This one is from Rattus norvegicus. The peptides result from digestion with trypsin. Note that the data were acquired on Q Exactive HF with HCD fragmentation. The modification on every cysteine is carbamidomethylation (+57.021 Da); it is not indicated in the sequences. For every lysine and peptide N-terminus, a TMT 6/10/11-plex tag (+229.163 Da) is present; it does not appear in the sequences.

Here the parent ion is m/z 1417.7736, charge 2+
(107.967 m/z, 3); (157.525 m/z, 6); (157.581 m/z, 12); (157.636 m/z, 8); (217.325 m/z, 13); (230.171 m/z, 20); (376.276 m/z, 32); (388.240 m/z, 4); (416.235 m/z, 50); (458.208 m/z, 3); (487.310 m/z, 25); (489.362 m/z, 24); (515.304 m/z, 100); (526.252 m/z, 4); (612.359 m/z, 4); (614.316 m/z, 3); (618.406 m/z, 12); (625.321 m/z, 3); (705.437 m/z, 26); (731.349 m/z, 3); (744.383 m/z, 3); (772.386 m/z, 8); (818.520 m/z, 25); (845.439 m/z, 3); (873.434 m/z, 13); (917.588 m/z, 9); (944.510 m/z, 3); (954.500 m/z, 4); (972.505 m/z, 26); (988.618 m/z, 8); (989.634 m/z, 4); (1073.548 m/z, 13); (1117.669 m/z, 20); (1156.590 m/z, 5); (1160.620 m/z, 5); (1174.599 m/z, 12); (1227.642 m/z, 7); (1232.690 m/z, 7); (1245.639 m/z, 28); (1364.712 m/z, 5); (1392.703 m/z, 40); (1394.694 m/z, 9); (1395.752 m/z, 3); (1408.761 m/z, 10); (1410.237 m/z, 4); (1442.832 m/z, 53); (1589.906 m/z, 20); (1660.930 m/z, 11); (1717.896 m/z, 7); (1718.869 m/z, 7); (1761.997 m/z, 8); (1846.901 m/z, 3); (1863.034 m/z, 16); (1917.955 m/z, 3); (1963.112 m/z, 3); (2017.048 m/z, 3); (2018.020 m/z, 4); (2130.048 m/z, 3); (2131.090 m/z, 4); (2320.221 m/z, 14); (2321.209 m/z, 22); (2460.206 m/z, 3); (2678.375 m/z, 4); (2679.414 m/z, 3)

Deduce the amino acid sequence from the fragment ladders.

A precursor at m/z 1417.7736 with charge 2+ means a neutral mass of 2833.533 Da.

From the C-terminus, the y series, with water plus one proton (19.018) as its origin:
y1 376.276: +357.258 = K(+229.16)
y2 489.362: +113.086 = L/I
y3 618.406: +129.044 = E
y4 705.437: +87.031 = S
y5 818.520: +113.083 = L/I
y6 917.588: +99.068 = V
y7 988.618: +71.030 = A
y8 1117.669: +129.051 = E
y9 1232.690: +115.021 = D
y11 1442.832: +210.142 = a gap consistent with L/I + P
y12 1589.906: +147.074 = F
y13 1660.930: +71.024 = A
y14 1761.997: +101.067 = T
y15 1863.034: +101.037 = T
y ion 2320.221: +457.187 = an unassigned stretch
Between the last y ion and the whole peptide (MH+): 514.32 = a gap consistent with E + R, or V + W, after taking off the terminal +229.16

Beginning at a proton (1.007), read the b ions from the N-terminus:
b ion 416.235: +415.228 = a gap consistent with W, or A + D, or E + G, after taking off the terminal +229.16
b ion 515.304: +99.069 = V
b ion 612.359: +97.055 = P
b ion 772.386: +160.027 = C(+57.02)
b ion 873.434: +101.048 = T
b ion 972.505: +99.071 = V
b ion 1073.548: +101.043 = T
b ion 1174.599: +101.051 = T
b ion 1245.639: +71.040 = A
b ion 1392.703: +147.064 = F
b ion 1846.901: +454.198 = an unassigned stretch
b ion 1917.955: +71.054 = A

From these steps alone: <gap 415.228>VPCTVTTAF<gap 210.142>DEAVLSELK. L = Leu or Ile.

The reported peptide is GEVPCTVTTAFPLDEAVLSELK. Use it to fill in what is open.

- [TMT6plex]-GE: calculated 415.227, observed 415.228
- PL: calculated 210.137, observed 210.142
Whole peptide: calculated 2833.519 Da, measured 2833.533.

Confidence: 0.99
Peak assignments: b3 (515.304); y11 (1442.832); b2 (416.235); b11 (1392.703); y1 (376.276); b10 (1245.639); y4 (705.437); b7 (972.505); y5 (818.520); a3 (487.310); y2 (489.362); y19 M+1 (2321.209); y12 (1589.906); y8 (1117.669); tag ion (230.171); y15 (1863.034); y19 (2320.221); b6 (873.434); b8 (1073.548); b9 (1174.599); y3 (618.406); y13 (1660.930); precursor-H2O++ (1408.761); y6 (917.588); y7 (988.618); b5 (772.386); y14 (1761.997); y9 (1232.690); b10-H2O (1227.642); y19++ (1160.620); a11 (1364.712); b9-H2O (1156.590); int. PLDEA (526.252); a2 (388.240); b4 (612.359); b7-H2O (954.500); int. VPCT (458.208); a7 (944.510); a6 (845.439); int. PLDEAV (625.321); b15 (1846.901); b16 (1917.955)